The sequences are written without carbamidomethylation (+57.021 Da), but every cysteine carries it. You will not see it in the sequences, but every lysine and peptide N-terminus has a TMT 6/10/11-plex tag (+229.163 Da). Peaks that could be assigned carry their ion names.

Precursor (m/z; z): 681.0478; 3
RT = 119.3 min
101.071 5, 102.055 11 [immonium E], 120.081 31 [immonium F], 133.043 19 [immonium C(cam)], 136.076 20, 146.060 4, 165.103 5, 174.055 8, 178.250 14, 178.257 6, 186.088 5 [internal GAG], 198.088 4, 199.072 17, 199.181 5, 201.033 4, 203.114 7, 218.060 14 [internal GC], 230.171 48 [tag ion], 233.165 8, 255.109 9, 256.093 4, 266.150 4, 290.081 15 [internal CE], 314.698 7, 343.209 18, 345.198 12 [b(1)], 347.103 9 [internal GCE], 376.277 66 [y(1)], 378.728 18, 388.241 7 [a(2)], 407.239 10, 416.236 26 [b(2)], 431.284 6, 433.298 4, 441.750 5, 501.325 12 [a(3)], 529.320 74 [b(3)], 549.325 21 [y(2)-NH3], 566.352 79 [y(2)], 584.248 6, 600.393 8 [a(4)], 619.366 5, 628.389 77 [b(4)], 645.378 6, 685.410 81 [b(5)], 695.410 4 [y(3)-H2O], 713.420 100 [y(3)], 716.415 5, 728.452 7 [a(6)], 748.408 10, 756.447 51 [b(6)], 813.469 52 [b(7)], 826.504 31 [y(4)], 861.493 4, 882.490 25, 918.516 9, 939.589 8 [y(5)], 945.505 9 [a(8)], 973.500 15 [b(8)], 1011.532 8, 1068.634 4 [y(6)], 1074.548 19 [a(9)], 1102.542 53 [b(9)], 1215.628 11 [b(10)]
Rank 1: DALVGAGCELLFW[+3.9949]K [0.90]
Chemical formula: C88[13C]8H151N19[15N]2O25S
Calculated mass: 2040.1120 Da
Matched intensity: 78%
Cleavages seen: 13 of 13
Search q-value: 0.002
Source protein: Molybdopterin molybdenumtransferase (Dhaf_4098, B8FTL5)
Protein positions: 259-272
Precursor neutral mass: 2040.122 Da

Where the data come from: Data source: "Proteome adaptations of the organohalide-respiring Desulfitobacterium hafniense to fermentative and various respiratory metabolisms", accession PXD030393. Species of origin: Desulfitobacterium hafniense DCB-2. Sample details: strain: DCB-2; material: cells; extract: OFF-Gel peptide fraction; fraction: 01. For digestion, trypsin was used. The fragmentation method was HCD, and the measurements were made on Orbitrap Fusion Lumos.